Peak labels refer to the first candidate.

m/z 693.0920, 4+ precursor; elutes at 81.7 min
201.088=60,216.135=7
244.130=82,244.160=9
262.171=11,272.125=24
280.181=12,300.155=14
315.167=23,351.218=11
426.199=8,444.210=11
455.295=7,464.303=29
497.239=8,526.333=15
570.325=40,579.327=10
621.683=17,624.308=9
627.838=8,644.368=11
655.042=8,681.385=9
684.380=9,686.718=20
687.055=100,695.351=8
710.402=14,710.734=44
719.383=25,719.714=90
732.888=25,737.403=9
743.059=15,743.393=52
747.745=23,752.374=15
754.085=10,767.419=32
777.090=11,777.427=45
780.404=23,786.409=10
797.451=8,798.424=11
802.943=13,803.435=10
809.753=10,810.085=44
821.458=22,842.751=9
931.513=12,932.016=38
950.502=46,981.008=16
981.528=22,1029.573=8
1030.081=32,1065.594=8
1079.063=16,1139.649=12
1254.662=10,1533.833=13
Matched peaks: {"a(3)": 216.135, "b(3)": 244.130, "y(2)-H2O": 262.171, "int AEA": 272.125, "y(2)": 280.181, "int VAE": 300.155, "b(4)": 315.167, "y(3)": 351.218, "b(5)-H2O": 426.199, "b(5)": 444.210, "y(4)": 464.303, "b(6)-H2O": 497.239, "y(10)++": 570.325, "y(5)": 579.327, "int PVGS(+79.97)K(+4.03)A": 624.308, "y(11)++": 627.838, "y(12)++": 684.380, "y(20)+++": 752.374, "y(14)-H3PO4++": 767.419, "y(15)-H3PO4++": 802.943, "y(7)": 821.458, "y(23)+++": 842.751, "y(8)": 950.502, "y(18)-H3PO4++": 981.008, "y(9)-NH3": 1065.594, "y(20)-H3PO4++": 1079.063, "y(10)": 1139.649, "y(11)": 1254.662, "y(14)-H3PO4": 1533.833}
Candidate peptides:
#1 SGVAEAPVGS(+79.97)K(+4.03)APS(+79.97)IDGK(+4.03)EELDLAEK(+4.03) (prob. 0.99)
Monoisotopic mass: 2768.3312 Da
Explained intensity: 38%
Backbone bonds with an ion: 13 of 25
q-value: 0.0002
Observed mass: 2768.339 Da

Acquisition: Sample organism: Homo sapiens. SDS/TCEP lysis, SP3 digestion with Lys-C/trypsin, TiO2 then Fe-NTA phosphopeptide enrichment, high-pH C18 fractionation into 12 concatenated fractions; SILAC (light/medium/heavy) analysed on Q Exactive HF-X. Conditions of this sample: strain: Jurkat (CD22BBz CAR clone) co-incubated with NALM6; material: cells; time: 15 min co-incubation; extract: phosphopeptides (TiO2 and Fe-NTA enrichment); fraction: high pH fraction 11. The proteins had been digested by trypsin. Instrument: Q Exactive HF-X (fragmentation by HCD).